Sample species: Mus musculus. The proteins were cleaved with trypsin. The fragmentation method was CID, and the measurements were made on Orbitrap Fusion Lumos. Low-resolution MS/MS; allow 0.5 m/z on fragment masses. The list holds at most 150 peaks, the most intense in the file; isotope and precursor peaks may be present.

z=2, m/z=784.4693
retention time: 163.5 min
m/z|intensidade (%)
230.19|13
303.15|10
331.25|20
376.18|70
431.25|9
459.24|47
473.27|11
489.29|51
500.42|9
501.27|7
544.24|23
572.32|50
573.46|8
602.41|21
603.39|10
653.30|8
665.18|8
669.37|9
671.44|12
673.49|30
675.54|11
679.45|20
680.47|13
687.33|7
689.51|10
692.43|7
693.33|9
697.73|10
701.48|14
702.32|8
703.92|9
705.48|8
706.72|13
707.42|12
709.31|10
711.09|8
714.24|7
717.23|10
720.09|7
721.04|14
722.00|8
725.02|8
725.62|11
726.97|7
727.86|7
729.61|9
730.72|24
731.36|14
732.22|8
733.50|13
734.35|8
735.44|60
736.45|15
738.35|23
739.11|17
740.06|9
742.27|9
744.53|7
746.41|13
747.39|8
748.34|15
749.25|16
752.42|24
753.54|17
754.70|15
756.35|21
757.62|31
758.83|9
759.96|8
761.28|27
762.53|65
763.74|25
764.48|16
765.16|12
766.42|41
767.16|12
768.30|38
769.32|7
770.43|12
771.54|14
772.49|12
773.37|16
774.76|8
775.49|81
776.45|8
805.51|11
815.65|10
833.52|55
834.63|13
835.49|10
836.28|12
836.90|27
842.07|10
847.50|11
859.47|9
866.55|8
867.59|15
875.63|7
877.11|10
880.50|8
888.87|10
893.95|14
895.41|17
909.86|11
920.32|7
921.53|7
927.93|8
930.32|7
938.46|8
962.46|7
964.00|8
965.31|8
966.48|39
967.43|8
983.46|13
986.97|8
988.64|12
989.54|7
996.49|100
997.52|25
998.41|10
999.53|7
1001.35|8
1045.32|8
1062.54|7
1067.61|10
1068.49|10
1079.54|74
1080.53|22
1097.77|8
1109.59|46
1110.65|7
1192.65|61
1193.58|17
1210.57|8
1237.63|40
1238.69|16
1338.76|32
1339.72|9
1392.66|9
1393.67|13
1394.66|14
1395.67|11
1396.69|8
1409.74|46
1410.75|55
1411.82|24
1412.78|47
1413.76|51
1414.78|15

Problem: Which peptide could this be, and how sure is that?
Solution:
#1 (tmt)-TQIYC(cam)ALLK(tmt) | high, 99%

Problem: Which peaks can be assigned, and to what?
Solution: 376.18 is y1+, 489.29 is y2+, 602.41 is y3+, 673.49 is y4+, 833.52 is y5+, 996.49 is y6+, 1109.59 is y7+, 1237.63 is y8+, 331.25 is b1+, 459.24 is b2+, 572.32 is b3+, 735.44 is b4+, 895.41 is b5+, 966.48 is b6+, 1079.54 is b7+, 1192.65 is b8+, 1062.54 is b7-NH3+, 303.15 is a1+, 431.25 is a2+, 544.24 is a3+, 775.49 is parent-H2O++, 573.46 is b3+ 13C, 603.39 is y3+ 13C, 736.45 is b4+ 13C, 834.63 is y5+ 13C, 967.43 is b6+ 13C, 997.52 is y6+ 13C, 1080.53 is b7+ 13C, 1110.65 is y7+ 13C, 1193.58 is b8+ 13C, 1238.69 is y8+ 13C

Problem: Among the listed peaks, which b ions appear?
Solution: b1, b2, b3, b4, b5, b6, b7 and b8.

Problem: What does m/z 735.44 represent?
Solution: The ion b4+ gives the peak at m/z 735.44; it corresponds to the first 4 residues (TQIY), charge 1+.